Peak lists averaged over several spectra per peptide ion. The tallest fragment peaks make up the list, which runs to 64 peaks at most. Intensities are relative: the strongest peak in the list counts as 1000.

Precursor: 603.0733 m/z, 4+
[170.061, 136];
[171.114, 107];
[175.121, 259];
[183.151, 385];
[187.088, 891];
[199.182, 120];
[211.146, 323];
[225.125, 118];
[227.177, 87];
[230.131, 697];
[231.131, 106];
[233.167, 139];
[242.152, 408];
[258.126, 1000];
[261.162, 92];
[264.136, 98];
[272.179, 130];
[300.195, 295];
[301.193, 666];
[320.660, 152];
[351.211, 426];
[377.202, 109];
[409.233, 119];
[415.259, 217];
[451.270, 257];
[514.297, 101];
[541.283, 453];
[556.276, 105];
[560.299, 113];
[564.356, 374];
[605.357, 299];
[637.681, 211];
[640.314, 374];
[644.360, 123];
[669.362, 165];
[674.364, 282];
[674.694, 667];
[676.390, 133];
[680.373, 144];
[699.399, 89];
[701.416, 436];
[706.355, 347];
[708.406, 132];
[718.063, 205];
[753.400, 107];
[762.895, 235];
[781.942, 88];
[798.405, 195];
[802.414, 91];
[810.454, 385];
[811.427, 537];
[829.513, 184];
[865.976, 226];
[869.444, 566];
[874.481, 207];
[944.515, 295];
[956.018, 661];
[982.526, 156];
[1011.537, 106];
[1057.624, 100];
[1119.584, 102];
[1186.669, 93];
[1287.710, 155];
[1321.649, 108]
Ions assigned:
- 258.126: b2
- 230.131: a2
- 956.018: y15^2+
- 701.416: y5
- 351.211: y5^2+
- 242.152: int. IQ
- 810.454: y13^2+
- 564.356: y4
- 175.121: y1
- 451.270: y3
- 865.976: y14-17^2+
- 415.259: y6^2+
- 637.681: y15^3+
- 874.481: y14^2+
- 718.063: y17^3+
- 829.513: y6
- 1287.710: y10
- 680.373: y16^3+
- 708.406: y11^2+
- 644.360: y10^2+
- 1011.537: y16-17^2+
- 231.131: a2 13C
- 1057.624: y8
- 1186.669: y9
- 699.399: y11-18^2+
- 781.942: y12^2+
Matches:
1. AWIQYQGFKTEIDKHIYLR (confidence 99%)
Modified residues: none; Bond coverage: 15 of 18; Source protein: NAD-dependent malic enzyme (maeA, P26616); Protein positions: 60-78; Taxon: Escherichia coli; Residues whose order the peaks leave open: A1-W2, I12-D13, Y17-L18

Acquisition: The sample analysed here came from Escherichia coli. The spectra were recorded with HCD fragmentation.